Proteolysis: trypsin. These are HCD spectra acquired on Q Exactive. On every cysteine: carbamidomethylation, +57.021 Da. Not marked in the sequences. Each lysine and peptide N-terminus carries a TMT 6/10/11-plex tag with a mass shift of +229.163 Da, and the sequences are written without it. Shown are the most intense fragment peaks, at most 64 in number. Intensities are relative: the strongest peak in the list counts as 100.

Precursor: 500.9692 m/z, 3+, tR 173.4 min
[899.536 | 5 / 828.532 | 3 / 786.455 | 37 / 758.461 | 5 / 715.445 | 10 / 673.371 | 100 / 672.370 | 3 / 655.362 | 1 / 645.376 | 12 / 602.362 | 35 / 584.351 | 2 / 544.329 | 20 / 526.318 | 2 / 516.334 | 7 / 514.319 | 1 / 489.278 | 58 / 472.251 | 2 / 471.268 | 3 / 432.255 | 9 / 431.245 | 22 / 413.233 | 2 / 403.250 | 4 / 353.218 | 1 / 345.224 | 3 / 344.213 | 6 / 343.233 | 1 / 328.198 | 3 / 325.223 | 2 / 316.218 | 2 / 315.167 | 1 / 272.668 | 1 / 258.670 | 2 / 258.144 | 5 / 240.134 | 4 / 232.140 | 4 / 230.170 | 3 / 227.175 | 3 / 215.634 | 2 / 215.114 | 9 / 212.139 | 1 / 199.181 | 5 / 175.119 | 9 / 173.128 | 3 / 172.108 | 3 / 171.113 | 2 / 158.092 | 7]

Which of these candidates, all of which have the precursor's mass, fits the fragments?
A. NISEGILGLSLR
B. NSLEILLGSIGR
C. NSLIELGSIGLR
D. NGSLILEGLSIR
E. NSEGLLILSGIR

B, NSLEILLGSIGR.

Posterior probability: 0.99
Annotation: 673.371 (b4) | 489.278 (y5) | 786.455 (b5) | 602.362 (y6) | 431.245 (b2) | 544.329 (b3) | 645.376 (a4) | 715.445 (y7) | 432.255 (y4) | 175.119 (y1) | 215.114 (y2-NH3) | 158.092 (y1-NH3) | 516.334 (a3) | 344.213 (b1) | 758.461 (a5) | 199.181 (IL-CO internal) | 899.536 (b6) | 258.144 (LGS internal) | 403.250 (a2) | 232.140 (y2) | 240.134 (LGS-H2O internal) | 345.224 (y3) | 230.170 (whole tag) | 328.198 (y3-NH3) | 471.268 (y5-H2O) | 227.175 (IL internal) | 828.532 (y8) | 171.113 (LG internal) | 584.351 (y6-H2O) | 472.251 (y5-NH3) | 316.218 (a1) | 526.318 (b3-H2O) | 413.233 (b2-H2O) | 315.167 (GSIG internal) | 655.362 (b4-H2O)